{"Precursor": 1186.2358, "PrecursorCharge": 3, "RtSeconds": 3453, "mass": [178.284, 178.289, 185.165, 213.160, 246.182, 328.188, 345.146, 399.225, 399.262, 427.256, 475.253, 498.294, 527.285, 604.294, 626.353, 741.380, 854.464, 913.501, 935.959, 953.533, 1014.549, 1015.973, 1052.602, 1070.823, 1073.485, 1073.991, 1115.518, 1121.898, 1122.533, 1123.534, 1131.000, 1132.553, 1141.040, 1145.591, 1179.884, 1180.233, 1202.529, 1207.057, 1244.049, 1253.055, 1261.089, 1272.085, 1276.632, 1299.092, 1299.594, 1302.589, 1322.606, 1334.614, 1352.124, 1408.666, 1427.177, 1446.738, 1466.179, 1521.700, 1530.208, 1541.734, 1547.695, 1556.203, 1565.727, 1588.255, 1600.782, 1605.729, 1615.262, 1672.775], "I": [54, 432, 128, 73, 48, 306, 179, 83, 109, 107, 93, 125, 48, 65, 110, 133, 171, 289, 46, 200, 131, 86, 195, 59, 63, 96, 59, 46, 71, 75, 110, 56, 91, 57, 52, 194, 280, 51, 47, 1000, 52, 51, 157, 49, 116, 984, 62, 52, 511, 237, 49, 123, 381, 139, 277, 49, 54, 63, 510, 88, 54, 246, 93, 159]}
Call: LVDVAQDLVVTE(me)DDC(cam)GTHEGIMMTPVIEGGDVK - 0.85
Precursor mass error: +2.0 ppm
Taxon: Escherichia coli
Measured neutral mass: 3555.686 Da
Ion assignments: a2 185.165; b2 213.160; y2 246.182; b3 328.188; internal-VIEG 399.225; a4 399.262; b4 427.256; y5 475.253; b5 498.294; y6 604.294; b6 626.353; b7 741.380; b8 854.464; y9 913.501; y18(2+) 935.959; b9 953.533; y10 1014.549; y19(2+) 1015.973; b10 1052.602; y20(2+) 1073.485; y20(2+) M+1 1073.991; y31(3+) 1115.518; y21(2+) 1131.000; b21(2+) 1141.040; y11 1145.591; precursor-H2O(3+) 1180.233; y22(2+) 1202.529; y23-H2O(2+) 1244.049; y23(2+) 1253.055; b23(2+) 1272.085; y12 1276.632; y24(2+) 1302.589; b24(2+) 1322.606; y25(2+) 1352.124; y26(2+) 1408.666; y14 1446.738; y27(2+) 1466.179; y28-NH3(2+) 1521.700; y28(2+) 1530.208; b28(2+) 1541.734; y29(2+) 1565.727; y30(2+) 1615.262; y31(2+) 1672.775

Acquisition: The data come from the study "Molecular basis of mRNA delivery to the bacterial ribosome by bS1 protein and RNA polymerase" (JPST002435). Taxonomy: Escherichia coli. Experimental condition: fraction: peptide SEC fraction 6. The digest was prepared with trypsin. Acquisition: HCD on Orbitrap Fusion Lumos.